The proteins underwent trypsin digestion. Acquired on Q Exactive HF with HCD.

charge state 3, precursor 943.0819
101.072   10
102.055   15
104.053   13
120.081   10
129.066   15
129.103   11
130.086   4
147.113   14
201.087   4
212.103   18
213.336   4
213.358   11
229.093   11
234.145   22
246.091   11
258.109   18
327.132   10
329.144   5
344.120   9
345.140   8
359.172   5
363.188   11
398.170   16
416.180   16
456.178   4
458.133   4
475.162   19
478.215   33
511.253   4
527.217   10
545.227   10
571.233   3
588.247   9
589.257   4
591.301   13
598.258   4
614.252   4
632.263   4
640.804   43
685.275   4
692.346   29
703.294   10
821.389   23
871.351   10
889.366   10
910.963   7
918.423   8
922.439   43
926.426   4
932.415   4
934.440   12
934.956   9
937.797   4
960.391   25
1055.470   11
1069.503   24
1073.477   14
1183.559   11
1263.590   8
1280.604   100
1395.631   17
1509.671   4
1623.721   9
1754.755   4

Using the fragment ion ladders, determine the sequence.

The precursor has m/z 943.0819 and charge 3+, which gives a neutral mass of 2826.224 Da.

The y series goes from the C-terminus, and its starting value is water plus a proton (19.018):
y1 147.113: +128.095 = K
y2 234.145: +87.032 = S
y3 363.188: +129.043 = E
y4 478.215: +115.027 = D
y5 591.301: +113.086 = L/I
y6 692.346: +101.045 = T
y7 821.389: +129.043 = E
y8 922.439: +101.050 = T
y9 1069.503: +147.064 = F
y10 1183.559: +114.056 = N
y11 1280.604: +97.045 = P
y12 1395.631: +115.027 = D
y13 1509.671: +114.040 = N
y14 1623.721: +114.050 = N
y15 1754.755: +131.034 = M
Subtract the last y ion from the whole peptide (MH+): 1072.48 = a stretch that the mass alone does not identify

b series, read from the N-terminus, starting from a proton (1.007):
b? 129.066: +128.059 = a gap that could be Q, or A + G
b? 258.109: +129.043 = E
b? 345.140: +87.031 = S
b? 416.180: +71.040 = A
b? 545.227: +129.047 = E
b? 632.263: +87.036 = S
b? 703.294: +71.031 = A
b? 889.366: +186.072 = a gap that could be W, or A + D, or E + G
b? 960.391: +71.025 = A
b? 1073.477: +113.086 = L/I

The steps fix (128.059 Da)ESAESA(186.072 Da)ALMNNDPNFTETLDESK, where a mass stands for residues that they leave open. I and L are not distinguished.

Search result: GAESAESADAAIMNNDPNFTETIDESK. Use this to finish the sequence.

128.059 = GA (calculated 128.059)
186.072 = DA (calculated 186.064)
Its calculated mass is 2826.214 Da, and the precursor gives 2826.224.

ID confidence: 99%
Identified fragments: {"y11": 1280.604, "y8": 922.439, "y11^2": 640.804, "y4": 478.215, "y6": 692.346, "b11": 960.391, "y9": 1069.503, "y7": 821.389, "y2": 234.145, "internal MNND": 475.162, "b3": 258.109, "internal PN": 212.103, "y12": 1395.631, "b5": 416.180, "b5-H2O": 398.170, "b2": 129.066, "imm(E)": 102.055, "y1": 147.113, "b12": 1073.477, "imm(M)": 104.053, "y5": 591.301, "y1-H2O": 129.103, "y3": 363.188, "internal NN": 229.093, "b12-H2O": 1055.470, "y10": 1183.559, "internal MN": 246.091, "b6": 545.227, "b10": 889.366, "a2": 101.072, "b6-H2O": 527.217, "b4-H2O": 327.132, "b10-H2O": 871.351, "b8": 703.294, "imm(F)": 120.081, "internal NND": 344.120, "y14": 1623.721, "y11-NH3": 1263.590, "b4": 345.140, "internal ADAA": 329.144, "internal PNF": 359.172, "internal AE": 201.087, "b8-H2O": 685.275, "b7": 632.263, "y1-NH3": 130.086, "b7-H2O": 614.252, "y13": 1509.671, "y15": 1754.755}